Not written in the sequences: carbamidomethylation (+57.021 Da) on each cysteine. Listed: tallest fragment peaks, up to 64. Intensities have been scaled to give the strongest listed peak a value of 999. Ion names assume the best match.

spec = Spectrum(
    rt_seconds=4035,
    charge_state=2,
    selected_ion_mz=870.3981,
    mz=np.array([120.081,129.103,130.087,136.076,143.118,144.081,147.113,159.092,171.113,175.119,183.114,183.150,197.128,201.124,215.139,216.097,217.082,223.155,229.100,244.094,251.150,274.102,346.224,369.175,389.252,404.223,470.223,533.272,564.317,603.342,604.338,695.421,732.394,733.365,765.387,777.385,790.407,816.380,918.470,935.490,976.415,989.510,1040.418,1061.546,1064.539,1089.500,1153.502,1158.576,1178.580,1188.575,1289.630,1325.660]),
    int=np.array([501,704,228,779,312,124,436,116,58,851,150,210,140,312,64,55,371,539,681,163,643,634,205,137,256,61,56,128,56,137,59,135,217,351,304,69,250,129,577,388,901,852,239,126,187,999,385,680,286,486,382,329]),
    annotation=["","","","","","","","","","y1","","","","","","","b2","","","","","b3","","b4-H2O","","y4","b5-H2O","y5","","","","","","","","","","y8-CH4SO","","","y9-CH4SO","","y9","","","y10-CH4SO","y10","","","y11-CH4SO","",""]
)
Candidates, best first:
1) TDGLTVLCM[Oxidation]AEETAGR (0.90)
Theoretical neutral mass: 1738.7866 Da
Explained intensity: 31%
Bonds covered: 7 of 15
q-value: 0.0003
Likely co-fragmented peptide: AVGDAFNEGLYEVQAR, charge 2, m/z 869.92; its peaks: b2 171.113, y6 765.387, y8 935.490, y9 1064.539, y10 1178.580

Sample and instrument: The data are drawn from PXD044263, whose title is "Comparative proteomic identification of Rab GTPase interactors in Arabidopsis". Sample origin: Arabidopsis thaliana. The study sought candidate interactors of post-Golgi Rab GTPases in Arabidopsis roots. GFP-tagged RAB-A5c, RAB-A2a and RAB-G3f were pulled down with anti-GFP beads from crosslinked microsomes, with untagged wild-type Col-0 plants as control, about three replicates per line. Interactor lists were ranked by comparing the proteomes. Sample details: strain: Col-0; material: roots; treatment: naphthyl acetic acid; dose: 5 µM; time: 3 days after treatment (17 days growth); medium: 0.3x Murashige and Skoog, 1% sucrose, liquid; extract: anti-GFP co-immunoprecipitation of crosslinked microsomes. The proteins were cleaved with trypsin. Analysis was carried out on Q Exactive.